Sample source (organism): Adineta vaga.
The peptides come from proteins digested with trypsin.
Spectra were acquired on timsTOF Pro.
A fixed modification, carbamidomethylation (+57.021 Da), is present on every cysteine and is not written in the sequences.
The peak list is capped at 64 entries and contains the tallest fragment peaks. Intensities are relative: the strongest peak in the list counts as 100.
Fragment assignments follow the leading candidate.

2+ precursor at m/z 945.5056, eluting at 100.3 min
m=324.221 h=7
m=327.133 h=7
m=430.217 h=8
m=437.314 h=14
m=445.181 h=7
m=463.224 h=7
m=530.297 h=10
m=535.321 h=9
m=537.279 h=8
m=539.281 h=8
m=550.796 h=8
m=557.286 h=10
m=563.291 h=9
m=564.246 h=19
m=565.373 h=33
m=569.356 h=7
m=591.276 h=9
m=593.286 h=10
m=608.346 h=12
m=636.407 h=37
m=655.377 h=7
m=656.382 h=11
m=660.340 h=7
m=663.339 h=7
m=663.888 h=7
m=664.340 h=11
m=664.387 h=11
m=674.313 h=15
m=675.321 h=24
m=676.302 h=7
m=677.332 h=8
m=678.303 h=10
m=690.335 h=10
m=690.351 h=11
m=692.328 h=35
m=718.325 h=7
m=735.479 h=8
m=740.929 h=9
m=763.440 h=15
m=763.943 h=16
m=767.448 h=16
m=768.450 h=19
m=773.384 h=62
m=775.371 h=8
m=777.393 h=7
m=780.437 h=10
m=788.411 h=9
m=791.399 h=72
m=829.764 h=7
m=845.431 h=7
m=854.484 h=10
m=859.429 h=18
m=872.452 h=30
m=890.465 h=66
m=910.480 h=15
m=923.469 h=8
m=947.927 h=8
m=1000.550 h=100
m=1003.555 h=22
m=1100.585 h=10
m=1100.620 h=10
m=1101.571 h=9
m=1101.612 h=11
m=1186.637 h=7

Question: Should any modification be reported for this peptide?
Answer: No reportable modification.

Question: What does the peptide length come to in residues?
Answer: 17 residues long.

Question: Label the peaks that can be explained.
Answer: 564.246 is y5, 677.332 is y6 +L, 1000.550 is y9 +PIL, 463.224 is b4, 591.276 is b5 +Q, 692.328 is b6 +T, 791.399 is b7 +V, 890.465 is b8 +V, 1100.585 is b10 +PI, 674.313 is b6-H2O, 773.384 is b7-H2O, 872.452 is b8-H2O, 437.314 is int PILL, 565.373 is int PILLQ, 636.407 is int PILLQA

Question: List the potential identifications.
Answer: AYLDQTVVPILLQAMSQ, probability 0.99

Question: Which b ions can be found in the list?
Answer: b4, b5, b6, b7, b8 and b10.

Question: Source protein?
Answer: Protein dpy-30 homolog (EDS130_LOCUS30259, A0A815DBY0, Adineta ricciae), residues 175 to 191; it is shared, with other genes numbering 7.